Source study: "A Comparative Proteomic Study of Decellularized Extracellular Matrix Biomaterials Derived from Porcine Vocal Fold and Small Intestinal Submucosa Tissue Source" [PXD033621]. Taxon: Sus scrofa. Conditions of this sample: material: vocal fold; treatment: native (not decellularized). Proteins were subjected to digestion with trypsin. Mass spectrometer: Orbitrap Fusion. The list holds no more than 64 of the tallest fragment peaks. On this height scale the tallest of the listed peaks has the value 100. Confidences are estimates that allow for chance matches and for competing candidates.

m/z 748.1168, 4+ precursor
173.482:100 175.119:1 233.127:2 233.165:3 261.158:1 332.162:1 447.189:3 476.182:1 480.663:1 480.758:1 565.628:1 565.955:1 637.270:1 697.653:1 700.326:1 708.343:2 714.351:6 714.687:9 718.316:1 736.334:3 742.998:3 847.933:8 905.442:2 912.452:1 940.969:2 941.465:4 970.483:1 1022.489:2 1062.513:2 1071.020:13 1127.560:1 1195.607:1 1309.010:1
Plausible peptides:
- FLC(+58.01)TGGVIPYADPNTC(+58.01)KGDSGGPLIIHK - 90%
Formula: C132H205N33O42S2; Calculated monoisotopic mass: 2988.4361 Da; Explained intensity: 36%; Backbone bonds with an ion: 8 of 27; Neutral mass: 2988.438 Da; Order taken from the database: F1-L2, C3-G6, P13-K28
Ions assigned:
1071.020,y20^2
714.687,y20^3 isotope
847.933,y16^2
714.351,y20^3
941.465,y18^2 isotope
233.165,a2
736.334,b7
447.189,internal-PYAD
708.343,a7
905.442,y17^2
940.969,y18^2
1062.513,y20-NH3^2
1022.489,y19^2
565.628,y16^3
718.316,b7-H2O
332.162,internal-PYA
261.158,b2
1127.560,y21^2
637.270,b6